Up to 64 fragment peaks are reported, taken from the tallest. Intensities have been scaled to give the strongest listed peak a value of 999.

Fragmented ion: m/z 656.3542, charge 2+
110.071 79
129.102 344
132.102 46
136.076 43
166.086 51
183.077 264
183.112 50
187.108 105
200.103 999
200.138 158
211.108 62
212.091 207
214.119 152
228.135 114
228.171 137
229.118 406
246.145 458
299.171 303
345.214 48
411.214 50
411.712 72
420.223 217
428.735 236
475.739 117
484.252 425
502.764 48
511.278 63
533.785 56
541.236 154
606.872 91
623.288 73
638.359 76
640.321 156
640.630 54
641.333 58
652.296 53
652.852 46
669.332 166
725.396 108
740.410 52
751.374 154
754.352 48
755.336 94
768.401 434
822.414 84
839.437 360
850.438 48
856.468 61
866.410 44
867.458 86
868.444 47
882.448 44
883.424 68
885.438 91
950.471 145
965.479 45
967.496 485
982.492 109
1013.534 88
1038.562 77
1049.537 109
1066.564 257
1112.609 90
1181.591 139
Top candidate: AQVKPNSNQVNL [high]
Molecular formula: C55H94N18O19
Stretches of unproven order: A1-Q2, P5-N6
Ions assigned: 132.102 is y1, 246.145 is y2, 345.214 is y3, 885.438 is y8, 1013.534 is y9, 1112.609 is y10, 200.103 is b2, 299.171 is b3, 638.359 is b6, 725.396 is b7, 839.437 is b8, 420.223 is b8 2+, 967.496 is b9, 484.252 is b9 2+, 1066.564 is b10, 533.785 is b10 2+, 228.135 is y2-H2O, 229.118 is y2-NH3, 183.077 is b2-NH3, 822.414 is b8-NH3, 411.214 is b8-H2O 2+, 411.712 is b8-NH3 2+, 950.471 is b9-NH3, 475.739 is b9-NH3 2+, 1049.537 is b10-NH3, 1038.562 is a10, 214.119 is internal VN, 228.171 is internal VK, 541.236 is internal PNSNQ

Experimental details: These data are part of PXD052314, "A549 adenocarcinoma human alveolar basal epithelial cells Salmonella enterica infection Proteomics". The study covers Escherichia coli and Homo sapiens. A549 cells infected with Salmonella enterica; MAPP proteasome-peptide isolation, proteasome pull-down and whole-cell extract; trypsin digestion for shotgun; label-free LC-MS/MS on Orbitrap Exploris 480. Conditions of this sample: strain: A549; material: cells. The peptides were not produced by a protease digestion step. The peptide ions were fragmented by HCD; the mass spectrometer was Orbitrap Exploris 480.